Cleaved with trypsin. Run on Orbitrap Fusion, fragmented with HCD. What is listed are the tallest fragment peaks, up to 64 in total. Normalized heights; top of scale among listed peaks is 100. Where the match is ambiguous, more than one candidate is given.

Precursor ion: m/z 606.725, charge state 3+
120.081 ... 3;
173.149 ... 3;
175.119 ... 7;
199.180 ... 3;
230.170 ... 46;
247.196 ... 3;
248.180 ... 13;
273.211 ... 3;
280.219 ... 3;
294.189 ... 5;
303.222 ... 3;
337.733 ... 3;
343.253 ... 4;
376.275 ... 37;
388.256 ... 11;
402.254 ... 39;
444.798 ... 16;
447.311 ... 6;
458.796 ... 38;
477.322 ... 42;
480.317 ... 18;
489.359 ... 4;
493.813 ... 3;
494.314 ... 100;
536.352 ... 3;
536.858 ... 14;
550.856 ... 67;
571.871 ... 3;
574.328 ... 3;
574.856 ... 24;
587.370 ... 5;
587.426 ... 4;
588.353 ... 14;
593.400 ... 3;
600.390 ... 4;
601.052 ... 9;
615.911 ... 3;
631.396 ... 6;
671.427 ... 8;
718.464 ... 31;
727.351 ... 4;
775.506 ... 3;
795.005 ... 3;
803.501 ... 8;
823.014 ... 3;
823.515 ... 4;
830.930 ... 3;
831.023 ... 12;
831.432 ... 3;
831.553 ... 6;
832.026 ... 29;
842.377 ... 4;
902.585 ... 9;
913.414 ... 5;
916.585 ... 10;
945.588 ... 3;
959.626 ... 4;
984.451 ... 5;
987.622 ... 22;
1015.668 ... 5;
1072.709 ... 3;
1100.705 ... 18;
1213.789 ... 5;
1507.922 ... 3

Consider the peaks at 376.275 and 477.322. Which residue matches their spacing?
Gap of 101.047 observed, consistent with residue mass 101.048 for threonine (T).

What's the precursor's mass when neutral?
First m/z − 1.00728, then × 3: 1817.153 Da.

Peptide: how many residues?
The peptide has 10 residues.

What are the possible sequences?
1) [TMT6plex]-K[TMT6plex]SELALIQTK[TMT6plex] (high)

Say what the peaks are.
tag ion at 230.17; y3-H2O++ at 294.19; b2++ at 337.73; y1 at 376.28; b3++ at 402.25; b4++ at 458.80; y2 at 477.32; b5++ at 494.31; b6++ at 550.86; y3-H2O at 587.37; b1 at 587.43; y3-NH3 at 588.35; precursor-NH3+++ at 601.05; b8++ at 671.43; y4 at 718.46; a3 at 775.51; b3 at 803.50; y5 at 831.55; y6 at 902.59; b4 at 916.59; a5 at 959.63; b5 at 987.62; y7 at 1015.67; a6 at 1072.71; b6 at 1100.71; b7 at 1213.79